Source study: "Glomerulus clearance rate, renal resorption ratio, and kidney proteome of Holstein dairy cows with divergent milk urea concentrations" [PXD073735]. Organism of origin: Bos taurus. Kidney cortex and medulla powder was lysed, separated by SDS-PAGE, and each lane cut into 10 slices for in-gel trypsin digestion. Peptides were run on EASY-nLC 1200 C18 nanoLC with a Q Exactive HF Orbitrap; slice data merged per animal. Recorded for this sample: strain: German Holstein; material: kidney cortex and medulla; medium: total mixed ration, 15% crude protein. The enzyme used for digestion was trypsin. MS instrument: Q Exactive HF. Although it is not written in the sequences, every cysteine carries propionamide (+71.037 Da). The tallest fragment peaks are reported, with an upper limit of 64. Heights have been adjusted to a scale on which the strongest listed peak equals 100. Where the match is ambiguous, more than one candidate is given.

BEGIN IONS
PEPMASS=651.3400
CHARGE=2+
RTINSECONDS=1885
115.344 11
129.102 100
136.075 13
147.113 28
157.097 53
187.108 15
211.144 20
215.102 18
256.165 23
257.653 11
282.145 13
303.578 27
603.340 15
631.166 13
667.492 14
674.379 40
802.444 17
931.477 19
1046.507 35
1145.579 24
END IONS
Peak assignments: 147.113: y1; 603.340: y6; 674.379: y7; 802.444: y8; 931.477: y9; 1046.507: y10; 1145.579: y11; 157.097: b2; 256.165: b3; 129.102: a2; 187.108: int VD-28; 215.102: int VD
Ranked matches:
  GVVDEQANSAALK (prob. 99%)
Modifications: none
Calculated monoisotopic mass: 1300.6623 Da
Mass error: +2.4 ppm
Intensity explained: 76%
Cleavages seen: 7 of 12
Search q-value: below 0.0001
Protein's organism: Bos taurus
Measured neutral mass: 1300.665 Da
Residues the ladder does not order: G1-V2, N8-L12